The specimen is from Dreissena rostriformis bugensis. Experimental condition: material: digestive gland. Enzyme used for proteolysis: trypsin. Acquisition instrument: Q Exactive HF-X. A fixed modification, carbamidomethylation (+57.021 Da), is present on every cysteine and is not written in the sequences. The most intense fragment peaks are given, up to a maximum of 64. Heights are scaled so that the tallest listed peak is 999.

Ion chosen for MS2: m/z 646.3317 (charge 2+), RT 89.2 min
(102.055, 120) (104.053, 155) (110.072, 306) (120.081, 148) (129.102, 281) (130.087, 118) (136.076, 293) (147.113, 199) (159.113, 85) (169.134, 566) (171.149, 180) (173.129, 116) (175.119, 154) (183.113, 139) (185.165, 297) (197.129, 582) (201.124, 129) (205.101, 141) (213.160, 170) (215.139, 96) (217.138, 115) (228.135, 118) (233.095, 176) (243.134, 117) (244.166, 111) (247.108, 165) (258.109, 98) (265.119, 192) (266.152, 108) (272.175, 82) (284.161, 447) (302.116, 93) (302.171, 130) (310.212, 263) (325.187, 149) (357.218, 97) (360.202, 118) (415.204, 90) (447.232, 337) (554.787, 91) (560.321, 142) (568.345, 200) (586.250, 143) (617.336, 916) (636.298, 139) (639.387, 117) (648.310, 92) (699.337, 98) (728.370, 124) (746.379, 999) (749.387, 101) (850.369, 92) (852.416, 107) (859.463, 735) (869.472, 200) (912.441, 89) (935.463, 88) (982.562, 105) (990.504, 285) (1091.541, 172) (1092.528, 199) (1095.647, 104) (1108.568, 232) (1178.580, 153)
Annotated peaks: 102.055 (E immonium), 104.053 (M immonium), 173.129 (a2), 175.119 (y1), 183.113 (b2-H2O), 201.124 (b2), 205.101 (internal-TM-CO), 215.139 (internal-LE-CO), 233.095 (internal-TM), 243.134 (internal-LE), 284.161 (b3-H2O), 302.171 (b3), 360.202 (y4), 415.204 (b4-H2O), 447.232 (y5), 560.321 (y6), 617.336 (y7), 728.370 (y8-H2O), 746.379 (y8), 859.463 (y9), 990.504 (y10), 1178.580 (y12)
Proposed peptide: LSTMLEGLSAGGR [0.90]
Modifications: none
Formula: C53H94N16O19S
Calculated mass: 1290.6602 Da
Mass error: -8.8 ppm
Share of listed intensity explained: 45%
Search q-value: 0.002
Termini: one end was not made by the enzyme